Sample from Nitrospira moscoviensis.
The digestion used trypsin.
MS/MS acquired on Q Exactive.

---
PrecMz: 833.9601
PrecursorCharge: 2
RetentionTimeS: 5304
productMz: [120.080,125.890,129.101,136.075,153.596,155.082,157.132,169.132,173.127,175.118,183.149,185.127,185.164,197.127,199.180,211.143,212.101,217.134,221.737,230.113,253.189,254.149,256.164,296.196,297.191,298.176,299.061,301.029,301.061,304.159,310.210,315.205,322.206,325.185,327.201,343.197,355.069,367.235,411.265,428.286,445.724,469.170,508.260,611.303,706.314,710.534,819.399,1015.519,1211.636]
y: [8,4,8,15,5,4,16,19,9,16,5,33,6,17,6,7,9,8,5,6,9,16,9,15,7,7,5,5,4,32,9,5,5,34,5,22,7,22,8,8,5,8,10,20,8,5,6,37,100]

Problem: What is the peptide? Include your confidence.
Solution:
  LAASLPVPVITWDER: near certain, 99%

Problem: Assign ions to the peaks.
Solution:
157.132	a2
169.132	int. PV-CO
175.118	y1
183.149	int. LP-CO
185.127	b2
197.127	int. PV
211.143	int. LP
212.101	int. AAS-H2O
230.113	int. AAS
256.164	b3
296.196	int. VPV
298.176	int. SLP
304.159	y2
310.210	int. LPV
325.185	b4-H2O
343.197	b4
508.260	y8++
706.314	y5
819.399	y6
1015.519	y8
1211.636	y10

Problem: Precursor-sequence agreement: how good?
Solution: The calculated value is m/z 833.9618, and the resulting error is -2.0 ppm.

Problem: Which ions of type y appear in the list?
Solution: y1, y2, y5, y6, y8 and y10.

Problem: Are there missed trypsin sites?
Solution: No missed sites.